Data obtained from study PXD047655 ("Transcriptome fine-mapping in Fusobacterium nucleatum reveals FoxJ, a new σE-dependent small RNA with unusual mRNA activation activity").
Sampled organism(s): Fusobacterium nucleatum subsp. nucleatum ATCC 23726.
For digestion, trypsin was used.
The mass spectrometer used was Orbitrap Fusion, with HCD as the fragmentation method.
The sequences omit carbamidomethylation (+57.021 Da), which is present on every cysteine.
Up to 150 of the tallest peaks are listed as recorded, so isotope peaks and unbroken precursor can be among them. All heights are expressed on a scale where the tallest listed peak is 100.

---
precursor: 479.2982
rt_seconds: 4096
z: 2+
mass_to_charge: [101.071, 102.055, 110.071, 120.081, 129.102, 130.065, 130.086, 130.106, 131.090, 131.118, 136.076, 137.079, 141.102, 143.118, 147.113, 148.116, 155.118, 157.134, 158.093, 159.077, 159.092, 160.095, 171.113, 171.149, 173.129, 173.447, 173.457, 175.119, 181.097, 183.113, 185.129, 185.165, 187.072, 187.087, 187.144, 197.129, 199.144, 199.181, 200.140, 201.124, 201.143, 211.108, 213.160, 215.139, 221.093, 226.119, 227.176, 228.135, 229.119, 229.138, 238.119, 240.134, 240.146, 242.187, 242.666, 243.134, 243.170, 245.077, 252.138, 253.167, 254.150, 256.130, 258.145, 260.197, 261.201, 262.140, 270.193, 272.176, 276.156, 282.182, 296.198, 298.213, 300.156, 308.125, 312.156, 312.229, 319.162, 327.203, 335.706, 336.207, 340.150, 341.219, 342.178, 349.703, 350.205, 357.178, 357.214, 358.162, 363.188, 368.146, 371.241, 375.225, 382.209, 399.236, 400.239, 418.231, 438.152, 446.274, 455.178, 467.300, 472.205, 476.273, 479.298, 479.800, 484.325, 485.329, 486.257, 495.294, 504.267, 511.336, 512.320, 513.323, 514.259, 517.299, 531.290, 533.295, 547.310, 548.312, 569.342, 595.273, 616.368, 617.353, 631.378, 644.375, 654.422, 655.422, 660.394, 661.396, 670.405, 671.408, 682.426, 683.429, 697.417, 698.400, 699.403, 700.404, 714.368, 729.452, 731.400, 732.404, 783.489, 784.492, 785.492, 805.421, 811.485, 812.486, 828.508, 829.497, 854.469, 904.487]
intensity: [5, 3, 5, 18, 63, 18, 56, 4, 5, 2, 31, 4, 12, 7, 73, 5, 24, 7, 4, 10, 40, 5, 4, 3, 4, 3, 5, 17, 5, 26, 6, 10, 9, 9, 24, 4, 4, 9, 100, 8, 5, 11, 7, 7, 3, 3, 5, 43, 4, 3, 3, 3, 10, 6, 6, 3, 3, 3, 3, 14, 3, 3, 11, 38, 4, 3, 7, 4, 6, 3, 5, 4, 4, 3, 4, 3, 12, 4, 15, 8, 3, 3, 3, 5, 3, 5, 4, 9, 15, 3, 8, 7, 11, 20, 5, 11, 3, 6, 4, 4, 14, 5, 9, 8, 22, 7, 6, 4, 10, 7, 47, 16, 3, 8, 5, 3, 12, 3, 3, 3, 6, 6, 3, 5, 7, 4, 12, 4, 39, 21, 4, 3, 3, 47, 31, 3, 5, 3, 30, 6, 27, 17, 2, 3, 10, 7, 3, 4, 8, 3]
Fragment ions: 147.113: y1+ | 129.102: y1-H2O+ | 130.086: y1-NH3+ | 698.400: b5+ | 512.320: b4+ | 159.092: immonium W | 670.405: a5+ | 260.197: y2+ | 699.403: b5+ iso1 | 783.489: a6+ | 484.325: a4+ | 671.408: a5+ iso1 | 399.236: b3+ | 784.492: a6+ iso1 | 513.323: b4+ iso1 | 253.167: b2-NH3+ | 382.209: b3-NH3+ | 811.485: b6+ | 479.298: precursor++ | 479.800: precursor++ iso1 | 371.241: a3+ | 270.193: b2+ | 812.486: b6+ iso1 | 485.329: a4+ iso1 | 446.274: y3+ | 242.187: y2-H2O+ | 131.090: y1-NH3+ iso1 | 160.095: immonium W iso1 | 400.239: b3+ iso1 | 349.703: b5++ | 148.116: y1+ iso1 | 495.294: b4-NH3+ | 261.201: y2+ iso1 | 130.106: y1-H2O+ iso1 | 102.055: immonium E | 700.404: b5+ iso2 | 350.205: b5++ iso1 | 785.492: a6+ iso2
Sequences that fit:
1. LREIWLK, 95%
Modifications: none
Chemical formula: C46H76N12O10
Monoisotopic mass: 956.5807 Da
Error: +1.2 ppm
Share of listed intensity explained: 44%
From protein: cysteine-S-conjugate beta-lyase (malY, D5RBJ3)
Protein positions: 256-262
Order not shown by the fragments: L1-R2